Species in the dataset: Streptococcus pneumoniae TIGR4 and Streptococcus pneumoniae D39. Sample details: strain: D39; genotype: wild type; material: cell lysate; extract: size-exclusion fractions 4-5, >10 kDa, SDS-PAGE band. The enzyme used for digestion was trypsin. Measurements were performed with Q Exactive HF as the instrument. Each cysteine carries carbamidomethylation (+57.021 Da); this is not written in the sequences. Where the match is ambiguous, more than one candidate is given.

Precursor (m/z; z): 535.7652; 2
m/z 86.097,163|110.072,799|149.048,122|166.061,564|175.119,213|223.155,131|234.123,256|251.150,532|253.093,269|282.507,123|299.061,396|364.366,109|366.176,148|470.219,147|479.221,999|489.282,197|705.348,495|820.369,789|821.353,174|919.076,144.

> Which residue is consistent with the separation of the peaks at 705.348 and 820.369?
Taking the difference yields 115.021, in agreement with aspartate (D), residue mass 115.027.

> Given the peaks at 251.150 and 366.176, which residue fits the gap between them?
Here the gap is 115.026, a match for aspartate (D) with its residue mass of 115.027.

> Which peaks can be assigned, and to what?
| m/z | ion |
|---|---|
| 175.119 | y1 +R |
| 489.282 | y4 +SQV |
| 705.348 | y6 +SE |
| 820.369 | y7 +D |
| 479.221 | y8(2+) +H |
| 251.150 | b2 +IH |
| 366.176 | b3 +D |
| 470.219 | y8-H2O(2+) |
| 223.155 | a2 |
| 253.093 | HD internal |
| 86.097 | L/I immonium |
| 110.072 | H immonium |

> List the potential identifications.
- IHDSESQVR - 0.99

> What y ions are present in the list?
y1, y4, y6, y7 and y8.

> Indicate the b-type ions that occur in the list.
b2 and b3.

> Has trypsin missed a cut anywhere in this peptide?
Missed cleavages: none.

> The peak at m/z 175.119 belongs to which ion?
The ion observed at m/z 175.119 is y1. It represents the last residue (R), charge 1+.